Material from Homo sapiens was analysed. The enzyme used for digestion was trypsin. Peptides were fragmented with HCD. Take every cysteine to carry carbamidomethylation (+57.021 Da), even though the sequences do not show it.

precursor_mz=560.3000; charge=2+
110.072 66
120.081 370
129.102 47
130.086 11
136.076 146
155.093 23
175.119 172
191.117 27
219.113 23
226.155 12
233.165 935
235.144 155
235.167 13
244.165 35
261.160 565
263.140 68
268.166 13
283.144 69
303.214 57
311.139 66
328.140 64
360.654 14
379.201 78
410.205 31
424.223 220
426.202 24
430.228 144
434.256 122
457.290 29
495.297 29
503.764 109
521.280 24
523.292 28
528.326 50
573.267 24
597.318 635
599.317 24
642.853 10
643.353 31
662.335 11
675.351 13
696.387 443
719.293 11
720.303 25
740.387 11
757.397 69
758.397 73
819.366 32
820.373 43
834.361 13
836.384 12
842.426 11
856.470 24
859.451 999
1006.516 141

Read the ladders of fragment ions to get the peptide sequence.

From precursor m/z 560.3000 and charge 2+, the neutral mass comes to 1118.585 Da.

Take water plus a proton (19.018) as the start and read the y series from the C-terminus:
y1 175.119: +156.101 = R
y2 303.214: +128.095 = K
y3 434.256: +131.042 = M
y4 597.318: +163.062 = Y
y5 696.387: +99.069 = V
y6 859.451: +163.064 = Y
y7 1006.516: +147.065 = F
From: last y ion; to: whole peptide (MH+); difference: 113.08 = L/I

b ions: N-terminus first, starting mass one proton (1.007):
b2 261.160: +260.153 = maybe F + L/I; order not shown
b3 424.223: +163.063 = Y
b4 523.292: +99.069 = V

IFYVYMKR matches; calculated mass 1118.595 Da. Note that the steps do not separate L from I.

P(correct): 0.90
Annotated peaks:
mz,ion
859.451,y6
233.165,a2
597.318,y4
261.160,b2
696.387,y5
120.081,imm F
424.223,b3
175.119,y1
235.144,internal YV-CO
136.076,imm Y
430.228,y6^2
1006.516,y7
434.256,y3
503.764,y7^2
283.144,internal FY-CO
263.140,internal YV
311.139,internal FY
303.214,y2
410.205,internal FYV
495.297,a4
523.292,b4
426.202,internal YVY
573.267,internal FYVY
842.426,y6-NH3